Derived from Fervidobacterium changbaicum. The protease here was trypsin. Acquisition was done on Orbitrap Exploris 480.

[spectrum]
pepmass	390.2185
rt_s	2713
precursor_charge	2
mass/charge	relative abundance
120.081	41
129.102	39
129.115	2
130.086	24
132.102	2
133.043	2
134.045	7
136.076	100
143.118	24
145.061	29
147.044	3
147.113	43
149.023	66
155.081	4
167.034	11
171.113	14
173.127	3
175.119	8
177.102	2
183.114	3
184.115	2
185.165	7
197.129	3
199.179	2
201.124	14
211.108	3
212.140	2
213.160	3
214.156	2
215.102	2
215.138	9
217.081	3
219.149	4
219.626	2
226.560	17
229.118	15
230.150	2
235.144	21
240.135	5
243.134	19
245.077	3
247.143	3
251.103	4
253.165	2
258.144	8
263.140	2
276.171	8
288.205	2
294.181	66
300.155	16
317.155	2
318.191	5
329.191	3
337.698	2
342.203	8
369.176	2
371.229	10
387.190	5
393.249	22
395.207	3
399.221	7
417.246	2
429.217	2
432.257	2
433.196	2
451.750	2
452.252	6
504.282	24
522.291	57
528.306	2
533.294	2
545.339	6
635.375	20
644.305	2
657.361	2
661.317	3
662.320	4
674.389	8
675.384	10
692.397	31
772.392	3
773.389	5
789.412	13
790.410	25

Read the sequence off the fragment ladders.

The 2+ precursor ion, m/z 390.2185, has neutral mass 778.422 Da.

The y ladder begins at 19.018 (water plus a proton) and is read from the C-terminus:
y1 147.113: +128.095 = K
y2 294.181: +147.068 = F
y3 393.249: +99.068 = V
y4 522.291: +129.042 = E
y5 635.375: +113.084 = L/I
y6 692.397: +57.022 = G
Intact peptide (MH+) less the final y ion: 87.03 = S

b ladder from the N-terminus, baseline proton = 1.007:
b2 145.061: +144.054 = a mass that would fit G + S
b3 258.144: +113.083 = L/I
b4 387.190: +129.046 = E
What remains between the final b ion and the whole peptide (MH+, less water)? 374.23 = an unread stretch

The matched peptide is SGIEVFK, calculated mass 778.423 Da. The masses do not tell L from I, so that choice is not read from the ladders.

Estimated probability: 0.99
Peak labels: 294.181 (y2), 522.291 (y4), 147.113 (y1), 120.081 (imm. F), 129.102 (y1-H2O), 692.397 (y6), 145.061 (b2), 504.282 (y4-H2O), 143.118 (int. GI-CO), 130.086 (y1-NH3), 393.249 (y3), 635.375 (y5), 243.134 (int. IE), 300.155 (int. GIE), 229.118 (int. EV), 201.124 (int. EV-CO), 171.113 (int. GI), 215.138 (int. IE-CO), 674.389 (y6-H2O), 342.203 (int. IEV), 258.144 (b3), 276.171 (y2-H2O), 399.221 (int. GIEV), 318.191 (y5²⁺), 387.190 (b4), 240.135 (b3-H2O), 219.149 (int. VF-CO), 211.108 (int. EV-H2O), 247.143 (int. VF), 369.176 (b4-H2O), 337.698 (y6-H2O²⁺), 230.150 (a3)